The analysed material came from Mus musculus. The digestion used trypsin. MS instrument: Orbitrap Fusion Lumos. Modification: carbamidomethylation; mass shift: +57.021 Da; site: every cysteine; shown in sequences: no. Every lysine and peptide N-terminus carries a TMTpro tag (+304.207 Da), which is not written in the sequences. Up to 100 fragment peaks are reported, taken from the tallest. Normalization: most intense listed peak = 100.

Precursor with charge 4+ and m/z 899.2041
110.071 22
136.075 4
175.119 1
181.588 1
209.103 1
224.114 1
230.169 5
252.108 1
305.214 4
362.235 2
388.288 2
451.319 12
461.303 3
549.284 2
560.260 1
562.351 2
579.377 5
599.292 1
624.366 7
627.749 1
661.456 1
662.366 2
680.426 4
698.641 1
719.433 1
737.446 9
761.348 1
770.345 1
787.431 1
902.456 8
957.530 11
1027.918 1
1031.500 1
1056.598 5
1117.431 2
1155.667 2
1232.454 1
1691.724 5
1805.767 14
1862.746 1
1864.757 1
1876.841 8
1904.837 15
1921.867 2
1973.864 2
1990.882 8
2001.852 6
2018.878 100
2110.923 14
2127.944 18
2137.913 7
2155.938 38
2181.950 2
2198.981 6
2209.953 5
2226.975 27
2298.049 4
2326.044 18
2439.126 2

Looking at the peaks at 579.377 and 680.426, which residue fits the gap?
Between the peaks lies a gap of 101.049, matching threonine (T), for which the residue mass is 101.048.

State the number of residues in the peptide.
Residues: 26.

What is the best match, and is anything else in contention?
GVYYDENCDRDNVNHAVLVVGYGTQK, firm, 99%

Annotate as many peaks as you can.
* 2018.878 = b14
* 2155.938 = b15
* 2226.975 = b16
* 110.071 = imm H
* 2127.944 = a15
* 2326.044 = b17
* 1904.837 = b13
* 1805.767 = b12
* 451.319 = y1
* 957.530 = y6
* 737.446 = y4
* 1876.841 = a13
* 902.456 = b5
* 1990.882 = a14
* 624.366 = b3
* 2137.913 = b15-H2O
* 2001.852 = b14-NH3
* 2198.981 = a16
* 2209.953 = b16-NH3
* 1691.724 = b11
* 579.377 = y2
* 1056.598 = y7
* 2298.049 = a17
* 680.426 = y3
* 136.075 = imm Y
* 305.214 = tag ion
* 461.303 = b2
* 2439.126 = b18
* 1155.667 = y8
* 562.351 = y2-NH3
* 362.235 = b1
* 1031.500 = b6
* 719.433 = y4-H2O
* 209.103 = internal HA
* 787.431 = b4
* 252.108 = internal NH
* 224.114 = internal NH-CO

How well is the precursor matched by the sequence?
Computed m/z 899.2039, giving +0.2 ppm error.

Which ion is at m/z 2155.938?
The annotation at m/z 2155.938 is b15, which stands for the first 15 residues (GVYYDENCDRDNVNH), charge 1+.